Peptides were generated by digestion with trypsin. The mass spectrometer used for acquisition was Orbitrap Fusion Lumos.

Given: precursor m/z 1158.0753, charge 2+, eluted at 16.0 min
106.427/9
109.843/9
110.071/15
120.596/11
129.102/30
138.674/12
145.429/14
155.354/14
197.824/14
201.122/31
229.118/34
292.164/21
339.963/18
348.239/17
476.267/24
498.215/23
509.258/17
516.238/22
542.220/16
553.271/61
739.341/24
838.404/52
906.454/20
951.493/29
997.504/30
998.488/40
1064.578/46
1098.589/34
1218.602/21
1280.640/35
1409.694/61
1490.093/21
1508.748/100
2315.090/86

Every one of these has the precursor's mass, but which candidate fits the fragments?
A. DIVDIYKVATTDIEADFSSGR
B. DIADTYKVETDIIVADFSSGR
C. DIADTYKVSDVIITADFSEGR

Best fit: B

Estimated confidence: 99%
Annotation:
- 201.122: a2
- 229.118: b2
- 292.164: internal-YK
- 498.215: b5-H2O
- 516.238: b5
- 553.271: y5
- 739.341: y7
- 838.404: y8
- 906.454: b8
- 951.493: y9
- 1064.578: y10
- 1280.640: y12
- 1409.694: y13
- 1508.748: y14